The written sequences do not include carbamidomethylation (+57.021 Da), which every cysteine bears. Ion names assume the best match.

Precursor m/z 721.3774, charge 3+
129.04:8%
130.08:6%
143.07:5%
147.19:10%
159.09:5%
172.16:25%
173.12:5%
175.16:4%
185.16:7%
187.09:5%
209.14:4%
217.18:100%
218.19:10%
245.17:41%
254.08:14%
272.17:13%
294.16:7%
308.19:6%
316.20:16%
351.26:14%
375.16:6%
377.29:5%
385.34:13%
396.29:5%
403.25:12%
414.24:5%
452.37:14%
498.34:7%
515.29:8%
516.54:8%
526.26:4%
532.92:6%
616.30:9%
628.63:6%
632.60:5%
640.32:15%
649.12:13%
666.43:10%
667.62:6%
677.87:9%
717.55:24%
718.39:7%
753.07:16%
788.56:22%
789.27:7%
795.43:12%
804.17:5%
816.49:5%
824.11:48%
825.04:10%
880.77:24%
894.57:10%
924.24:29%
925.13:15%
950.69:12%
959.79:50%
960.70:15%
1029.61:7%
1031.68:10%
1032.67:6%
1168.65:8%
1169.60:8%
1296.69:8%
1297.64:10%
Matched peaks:
* 147.19 = y1
* 294.16 = y2
* 351.26 = y3
* 452.37 = y4
* 666.43 = y6
* 795.43 = y7
* 894.57 = y8
* 1031.68 = y9
* 1168.65 = y10
* 1296.69 = y12
* 649.12 = y12(2+)
* 717.55 = y13(2+)
* 753.07 = y14(2+)
* 788.56 = y15(2+)
* 824.11 = y16(2+)
* 880.77 = y17(2+)
* 924.24 = y18(2+)
* 959.79 = y19(2+)
* 677.87 = y20(3+)
* 245.17 = b2
* 316.20 = b3
* 403.25 = b4
* 129.04 = y1-18
* 950.69 = y19-18(2+)
* 217.18 = a2
* 667.62 = y6 isotope
* 1032.67 = y9 isotope
* 1169.60 = y10 isotope
Peptide: MLASIAAAHGAHHVETLTGFK 99%
Error: +0.1 ppm
Bond coverage: 18 of 20
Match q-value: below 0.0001
Protein match: Phosphoglucomutase/phosphomannomutase (MSMEG_1695, A0QT33)
Species: Mycolicibacterium smegmatis

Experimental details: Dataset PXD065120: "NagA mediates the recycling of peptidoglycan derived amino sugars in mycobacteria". The sample is from Mycolicibacterium smegmatis. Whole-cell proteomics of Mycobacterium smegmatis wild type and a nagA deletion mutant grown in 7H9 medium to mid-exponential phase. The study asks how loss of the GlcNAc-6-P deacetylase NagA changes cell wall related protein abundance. Sample conditions: material: whole cells; medium: Middlebrook 7H9; time: mid-exponential phase (OD600 0.8); genotype: wild type. The protein sample was treated with trypsin for digestion. Mass spectrometer: Orbitrap Fusion. Fragment masses are of low resolution, good to about 0.5 m/z.